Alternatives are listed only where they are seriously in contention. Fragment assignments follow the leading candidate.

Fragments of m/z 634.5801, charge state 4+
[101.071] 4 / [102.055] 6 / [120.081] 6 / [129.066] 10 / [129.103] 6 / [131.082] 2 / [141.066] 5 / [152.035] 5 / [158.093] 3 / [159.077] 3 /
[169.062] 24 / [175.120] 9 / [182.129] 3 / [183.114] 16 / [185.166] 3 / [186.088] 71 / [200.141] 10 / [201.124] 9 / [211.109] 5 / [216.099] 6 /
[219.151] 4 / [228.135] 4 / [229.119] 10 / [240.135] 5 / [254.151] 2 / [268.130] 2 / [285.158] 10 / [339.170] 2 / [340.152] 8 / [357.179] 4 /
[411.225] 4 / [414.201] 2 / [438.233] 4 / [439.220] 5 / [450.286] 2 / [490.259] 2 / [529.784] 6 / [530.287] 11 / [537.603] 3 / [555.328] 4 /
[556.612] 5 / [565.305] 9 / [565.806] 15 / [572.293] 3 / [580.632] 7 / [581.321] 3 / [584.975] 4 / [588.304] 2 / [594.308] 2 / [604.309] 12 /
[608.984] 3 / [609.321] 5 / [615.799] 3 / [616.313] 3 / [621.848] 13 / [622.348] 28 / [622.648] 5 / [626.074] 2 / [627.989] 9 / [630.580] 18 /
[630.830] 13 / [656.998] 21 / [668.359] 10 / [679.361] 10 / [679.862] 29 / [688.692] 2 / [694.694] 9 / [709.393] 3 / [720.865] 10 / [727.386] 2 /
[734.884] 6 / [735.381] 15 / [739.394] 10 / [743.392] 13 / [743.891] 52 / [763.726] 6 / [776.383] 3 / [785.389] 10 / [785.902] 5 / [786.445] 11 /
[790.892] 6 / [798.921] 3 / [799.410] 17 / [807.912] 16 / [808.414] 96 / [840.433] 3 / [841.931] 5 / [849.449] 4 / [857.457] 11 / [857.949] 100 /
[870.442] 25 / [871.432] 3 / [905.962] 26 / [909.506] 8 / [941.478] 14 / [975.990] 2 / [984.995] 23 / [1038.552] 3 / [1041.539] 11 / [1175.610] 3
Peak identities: none
Candidates: none found

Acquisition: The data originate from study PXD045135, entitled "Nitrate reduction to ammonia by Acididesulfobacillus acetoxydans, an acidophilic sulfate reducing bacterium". Sample from Acididesulfobacillus acetoxydans. Sample conditions: strain: DSM 29876; material: cells; medium: anoxic basal medium with glycerol and yeast extract; time: mid-exponential phase; treatment: sulfate as electron acceptor (20 mM sulfate). Digestion protease: trypsin. Instrument used: Orbitrap Exploris 480. Fragmentation used: HCD.